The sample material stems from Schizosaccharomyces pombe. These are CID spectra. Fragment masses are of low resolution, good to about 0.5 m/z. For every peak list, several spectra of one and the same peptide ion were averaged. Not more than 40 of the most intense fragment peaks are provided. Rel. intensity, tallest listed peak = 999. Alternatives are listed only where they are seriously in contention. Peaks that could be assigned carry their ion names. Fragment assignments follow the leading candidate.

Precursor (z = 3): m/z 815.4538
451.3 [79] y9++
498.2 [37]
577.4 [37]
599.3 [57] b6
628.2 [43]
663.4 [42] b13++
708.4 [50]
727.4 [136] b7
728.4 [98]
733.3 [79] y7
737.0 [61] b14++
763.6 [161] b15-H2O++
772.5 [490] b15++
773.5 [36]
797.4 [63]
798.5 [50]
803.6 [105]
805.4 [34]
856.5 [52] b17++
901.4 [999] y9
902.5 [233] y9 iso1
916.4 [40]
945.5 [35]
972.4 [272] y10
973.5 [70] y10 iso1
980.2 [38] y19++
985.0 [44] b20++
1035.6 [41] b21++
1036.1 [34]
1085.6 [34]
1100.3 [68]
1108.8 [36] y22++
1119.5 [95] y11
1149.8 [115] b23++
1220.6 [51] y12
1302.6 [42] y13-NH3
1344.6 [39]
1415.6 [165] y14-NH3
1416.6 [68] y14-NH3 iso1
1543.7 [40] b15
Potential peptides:
- VETGVIKPGMIVTFAPAGVTTEVK (0.99)
Modifications: none
Chemical formula: C111H186N26O33S
Calculated mass: 2443.3396 Da
Explained intensity: 81%
Residues the ladder does not order: V1-E2, T3-V5, P8-V12, P16-A17, G18-T20, E22-V23